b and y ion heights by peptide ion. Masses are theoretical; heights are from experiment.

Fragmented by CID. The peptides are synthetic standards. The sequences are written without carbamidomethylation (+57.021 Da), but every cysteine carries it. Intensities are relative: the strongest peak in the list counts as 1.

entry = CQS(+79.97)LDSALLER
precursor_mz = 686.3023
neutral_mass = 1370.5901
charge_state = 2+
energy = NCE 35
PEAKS
289.096;0.290 b2 / 301.187;0.070 y5²⁺ / 304.162;0.390 y2 / 402.217;0.020 y7²⁺ / 417.246;0.720 y3 / 456.095;0.170 b3 / 530.330;0.660 y4 / 569.179;0.180 b4 / 601.367;0.390 y5 / 771.238;0.030 b6 /
803.426;1.000 y7 / 842.275;0.080 b7 / 916.510;0.210 y8 / 955.359;0.080 b8 / 1068.443;0.050 b9 / 1083.508;0.390 y9 / 1197.486;0.040 b10

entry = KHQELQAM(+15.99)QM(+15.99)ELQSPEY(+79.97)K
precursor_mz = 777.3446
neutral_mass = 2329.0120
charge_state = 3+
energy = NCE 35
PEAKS
266.161;0.040 b2 / 390.142;0.150 y2 / 394.220;0.030 b3 / 416.168;0.020 y6²⁺ / 418.225;0.050 b7²⁺ / 472.710;0.030 y7²⁺ / 491.742;0.050 b8²⁺ / 519.185;0.040 y3 / 523.262;0.040 b4 / 537.231;0.020 y8²⁺ /
555.772;0.050 b9²⁺ / 610.749;0.030 y9²⁺ / 616.238;0.530 y4 / 629.289;0.150 b10²⁺ / 636.346;0.100 b5 / 674.778;0.040 y10²⁺ / 693.811;0.310 b11²⁺ / 703.270;0.780 y5 / 748.296;0.120 y11²⁺ / 750.353;0.740 b12²⁺ /
764.405;0.140 b6 / 783.814;0.040 y12²⁺ / 814.382;1.000 b13²⁺ / 831.328;0.010 y6 / 835.442;0.120 b7 / 847.844;0.050 y13²⁺ / 857.898;0.510 b14²⁺ / 904.386;0.070 y14²⁺ / 906.424;0.020 b15²⁺ / 944.412;0.190 y7 /
968.907;0.030 y15²⁺ / 970.946;0.090 b16²⁺ / 982.477;0.100 b8 / 1032.936;0.040 y16²⁺ / 1073.455;0.110 y8 / 1092.460;0.100 b17²⁺ / 1101.466;0.040 y17²⁺ / 1110.536;0.140 b9 / 1220.490;0.050 y9

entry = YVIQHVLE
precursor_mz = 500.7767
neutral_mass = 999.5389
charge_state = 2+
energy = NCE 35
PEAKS
148.060;0.110 y1 / 261.145;0.150 y2 / 263.139;0.400 b2 / 360.213;0.020 y3 / 369.711;0.110 y6²⁺ / 370.708;0.080 b6²⁺ / 376.223;0.050 b3 / 419.245;0.020 y7²⁺ / 427.250;0.190 b7²⁺ / 625.330;0.130 y5 /
641.341;0.060 b5 / 738.414;1.000 y6 / 740.409;0.370 b6 / 837.483;0.040 y7 / 853.493;0.620 b7

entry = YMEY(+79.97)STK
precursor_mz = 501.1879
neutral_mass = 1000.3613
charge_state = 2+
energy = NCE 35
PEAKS
295.111;0.180 b2 / 335.193;0.020 y3 / 419.656;0.040 y6²⁺ / 424.154;0.050 b3 / 578.222;0.140 y4 / 667.183;0.020 b4 / 707.265;1.000 y5 / 838.305;0.140 y6

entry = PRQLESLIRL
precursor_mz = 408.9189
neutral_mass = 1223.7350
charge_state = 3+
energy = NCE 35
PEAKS
132.102;0.035 y1 / 191.614;0.012 b3²⁺ / 201.147;0.058 y3²⁺ / 248.156;0.116 b4²⁺ / 254.161;0.058 b2 / 257.689;0.058 y4²⁺ / 288.203;0.093 y2 / 301.205;0.140 y5²⁺ / 312.677;1.000 b5²⁺ / 356.193;0.256 b6²⁺ /
365.727;0.209 y6²⁺ / 382.220;0.081 b3 / 401.287;0.674 y3 / 469.277;0.035 b8²⁺ / 486.298;0.012 y8²⁺ / 495.304;0.128 b4 / 514.371;0.198 y4 / 547.327;0.221 b9²⁺ / 564.348;0.047 y9²⁺ / 601.403;0.686 y5 /
624.346;0.198 b5 / 711.378;0.070 b6 / 730.446;0.047 y6

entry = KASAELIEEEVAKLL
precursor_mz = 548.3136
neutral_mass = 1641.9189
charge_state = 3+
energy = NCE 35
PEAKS
245.186;0.120 y2 / 357.213;0.010 b7²⁺ / 373.281;0.060 y3 / 421.735;0.010 b8²⁺ / 444.318;0.070 y4 / 465.761;0.020 y8²⁺ / 486.256;0.020 b9²⁺ / 487.251;0.010 b5 / 600.335;0.120 b6 / 635.830;0.040 b12²⁺ /
672.429;0.020 y6 / 699.877;0.780 b13²⁺ / 713.419;0.050 b7 / 756.419;1.000 b14²⁺ / 757.919;0.300 y14²⁺ / 801.472;0.010 y7 / 842.462;0.020 b8 / 1199.615;0.010 b11 / 1270.652;0.050 b12

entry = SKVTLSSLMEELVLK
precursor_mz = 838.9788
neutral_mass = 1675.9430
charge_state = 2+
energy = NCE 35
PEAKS
260.197;0.050 y2 / 315.203;0.090 b3 / 352.203;0.040 b7²⁺ / 359.265;0.060 y3 / 408.745;0.010 b8²⁺ / 416.250;0.070 b4 / 431.241;0.010 y7²⁺ / 472.349;0.070 y4 / 487.783;0.020 y8²⁺ / 529.334;0.260 b5 /
531.299;0.020 y9²⁺ / 538.786;0.010 b10²⁺ / 574.815;0.030 y10²⁺ / 601.392;0.110 y5 / 603.308;0.020 b11²⁺ / 616.366;0.130 b6 / 631.357;0.020 y11²⁺ / 659.850;0.020 b12²⁺ / 681.881;0.020 y12²⁺ / 703.398;0.180 b7 /
709.384;0.030 b13²⁺ / 730.435;0.140 y6 / 731.415;0.080 y13²⁺ / 765.926;0.030 b14²⁺ / 795.463;0.090 y14²⁺ / 816.483;0.280 b8 / 861.475;0.330 y7 / 947.523;0.110 b9 / 974.559;0.190 y8 / 1061.591;0.470 y9 /
1076.566;0.090 b10 / 1148.623;1.000 y10 / 1205.608;0.110 b11 / 1261.707;0.280 y11 / 1318.692;0.120 b12 / 1362.755;0.580 y12 / 1417.761;0.240 b13 / 1461.823;0.350 y13 / 1530.845;0.100 b14

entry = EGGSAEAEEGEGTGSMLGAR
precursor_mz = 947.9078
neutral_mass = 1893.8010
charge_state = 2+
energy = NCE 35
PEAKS
303.178;0.100 y3 / 402.162;0.020 b5 / 416.262;0.170 y4 / 531.205;0.060 b6 / 547.302;0.120 y5 / 602.242;0.070 b7 / 634.334;0.170 y6 / 691.356;0.520 y7 / 731.284;0.110 b8 / 747.330;0.010 y15²⁺ /
782.849;0.030 y16²⁺ / 792.403;0.190 y8 / 826.365;0.020 y17²⁺ / 849.425;0.880 y9 / 854.876;0.060 y18²⁺ / 860.327;0.230 b9 / 883.386;0.020 y19²⁺ / 917.348;0.110 b10 / 978.467;0.190 y10 / 1035.489;1.000 y11 /
1046.391;0.210 b11 / 1103.412;0.060 b12 / 1164.531;0.790 y12 / 1204.460;0.130 b13 / 1261.481;0.040 b14 / 1293.574;0.600 y13 / 1348.514;0.060 b15 / 1364.611;0.710 y14 / 1479.554;0.080 b16 / 1493.654;0.260 y15 /
1564.691;0.060 y16 / 1592.638;0.200 b17 / 1649.660;0.020 b18 / 1720.697;0.080 b19

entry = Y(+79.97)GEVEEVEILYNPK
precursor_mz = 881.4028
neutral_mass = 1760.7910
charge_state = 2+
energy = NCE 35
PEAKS
301.058;0.230 b2 / 358.208;0.370 y3 / 430.101;0.140 b3 / 438.745;0.010 y7²⁺ / 488.279;0.100 y8²⁺ / 521.272;0.420 y4 / 529.169;0.150 b4 / 552.800;0.050 y9²⁺ / 617.322;0.050 y10²⁺ / 634.356;1.000 y5 /
658.212;0.320 b5 / 666.856;0.060 y11²⁺ / 731.377;0.370 y12²⁺ / 747.440;0.480 y6 / 787.255;0.240 b6 / 886.323;0.040 b7 / 975.551;0.440 y8 / 1015.366;0.300 b8 / 1104.594;0.560 y9 / 1128.450;0.780 b9 /
1233.636;0.940 y10 / 1241.534;0.500 b10 / 1332.705;0.330 y11 / 1404.597;0.540 b11 / 1461.747;0.030 y12 / 1518.769;0.390 y13 / 1615.693;0.090 b13

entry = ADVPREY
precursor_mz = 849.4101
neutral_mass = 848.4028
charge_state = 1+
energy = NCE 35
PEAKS
467.225;0.020 y3 / 539.294;0.020 b5 / 564.278;0.060 y4 / 663.346;1.000 y5 / 668.336;0.030 b6

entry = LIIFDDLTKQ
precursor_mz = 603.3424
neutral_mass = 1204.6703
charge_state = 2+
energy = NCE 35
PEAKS
227.175;0.230 b2 / 275.171;0.130 y2 / 302.669;0.010 y5²⁺ / 340.259;0.150 b3 / 360.182;0.020 y6²⁺ / 376.219;0.140 y3 / 433.716;0.020 y7²⁺ / 487.328;0.130 b4 / 489.303;0.150 y4 / 490.258;0.250 y8²⁺ /
530.308;0.120 b9²⁺ / 546.800;0.090 y9²⁺ / 717.382;0.060 b6 / 719.357;0.160 y6 / 830.466;0.130 b7 / 866.425;0.450 y7 / 931.513;0.280 b8 / 979.509;0.690 y8 / 1059.609;1.000 b9

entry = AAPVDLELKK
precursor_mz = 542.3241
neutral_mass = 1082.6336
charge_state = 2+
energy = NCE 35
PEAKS
471.287;1.000 y8²⁺ / 506.806;0.020 y9²⁺ / 630.419;0.030 y5 / 745.445;0.040 y6 / 844.514;0.010 y7 / 941.567;0.050 y8

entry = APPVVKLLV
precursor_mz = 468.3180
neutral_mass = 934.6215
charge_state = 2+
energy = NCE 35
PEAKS
169.097;0.210 b2 / 231.170;0.020 y2 / 266.150;0.020 b3 / 365.218;0.040 b4 / 384.273;0.420 y7²⁺ / 409.779;0.120 b8²⁺ / 432.799;0.380 y8²⁺ / 571.418;0.050 y5 / 592.382;0.010 b6 / 670.486;0.040 y6 /
705.466;0.020 b7 / 767.539;1.000 y7 / 818.550;0.080 b8